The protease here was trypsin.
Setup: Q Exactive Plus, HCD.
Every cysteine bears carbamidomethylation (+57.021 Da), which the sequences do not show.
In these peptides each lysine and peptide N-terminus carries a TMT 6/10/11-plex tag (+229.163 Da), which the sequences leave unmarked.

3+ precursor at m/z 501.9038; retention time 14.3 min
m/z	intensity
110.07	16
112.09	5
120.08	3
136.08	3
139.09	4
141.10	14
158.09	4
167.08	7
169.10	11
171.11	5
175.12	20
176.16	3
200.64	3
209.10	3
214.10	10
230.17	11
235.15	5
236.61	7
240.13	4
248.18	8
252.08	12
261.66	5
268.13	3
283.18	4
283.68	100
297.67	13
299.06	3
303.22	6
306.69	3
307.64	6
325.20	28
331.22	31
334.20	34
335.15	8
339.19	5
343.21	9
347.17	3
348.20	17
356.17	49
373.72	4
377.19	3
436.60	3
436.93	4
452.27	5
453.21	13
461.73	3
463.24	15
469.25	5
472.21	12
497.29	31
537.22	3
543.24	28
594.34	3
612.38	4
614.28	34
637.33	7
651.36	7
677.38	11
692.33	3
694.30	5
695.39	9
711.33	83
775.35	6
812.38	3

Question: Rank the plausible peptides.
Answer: TPS[+79.9663]PTPAAHCR (95%)

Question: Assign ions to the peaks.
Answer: 711.33 [y6]; 356.17 [y6++]; 614.28 [y5]; 497.29 [b3-H3PO4]; 331.22 [b1]; 543.24 [y4]; 175.12 [y1]; 110.07 [imm H]; 141.10 [internal-PA-CO]; 472.21 [y3]; 230.17 [whole tag]; 169.10 [internal-PA]; 695.39 [b5-H3PO4]; 335.15 [y2]; 236.61 [y3++]; 307.64 [y5++]; 775.35 [b5-H2O]; 303.22 [a1]; 694.30 [y6-NH3]; 112.09 [imm R-NH3]; 158.09 [y1-NH3]; 240.13 [internal-PAA]; 537.22 [internal-PAAHC]; 812.38 [y7]; 377.19 [internal-PAAH]; 209.10 [internal-AH]; 594.34 [b4-H3PO4]

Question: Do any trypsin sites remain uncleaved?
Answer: Zero.

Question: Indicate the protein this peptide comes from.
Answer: BAG family molecular chaperone regulator 3 (bag3, A0A8M1N1F2), residues 134 to 144.

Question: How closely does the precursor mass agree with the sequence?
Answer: A theoretical m/z of 501.9041 puts the error at -0.6 ppm.

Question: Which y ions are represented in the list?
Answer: y1, y2, y3, y4, y5, y6 and y7.